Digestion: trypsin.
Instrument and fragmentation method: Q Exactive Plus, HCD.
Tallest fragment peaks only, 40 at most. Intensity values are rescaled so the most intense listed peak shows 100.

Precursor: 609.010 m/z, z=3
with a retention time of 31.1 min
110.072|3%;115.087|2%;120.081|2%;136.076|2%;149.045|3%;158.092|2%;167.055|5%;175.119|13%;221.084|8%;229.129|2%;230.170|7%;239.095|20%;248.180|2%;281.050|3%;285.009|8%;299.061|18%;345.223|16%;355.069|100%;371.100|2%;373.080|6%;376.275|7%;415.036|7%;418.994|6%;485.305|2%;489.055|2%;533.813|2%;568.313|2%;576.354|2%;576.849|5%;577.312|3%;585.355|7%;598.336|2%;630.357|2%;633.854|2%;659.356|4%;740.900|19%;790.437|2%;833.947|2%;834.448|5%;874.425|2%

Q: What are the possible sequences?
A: [TMT6plex]-GIANPLRDEAVDVAR, probability 0.99

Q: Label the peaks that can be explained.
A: 158.092 = y1-NH3, 175.119 = y1, 229.129 = y2-NH3, 230.170 = whole tag, 345.223 = y3, 533.813 = b8++, 585.355 = b4, 598.336 = b9++, 630.357 = y6, 633.854 = b10++, 740.900 = b12++, 790.437 = b13++, 874.425 = y8

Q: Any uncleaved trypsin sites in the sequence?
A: Count: 1. Location: after R7.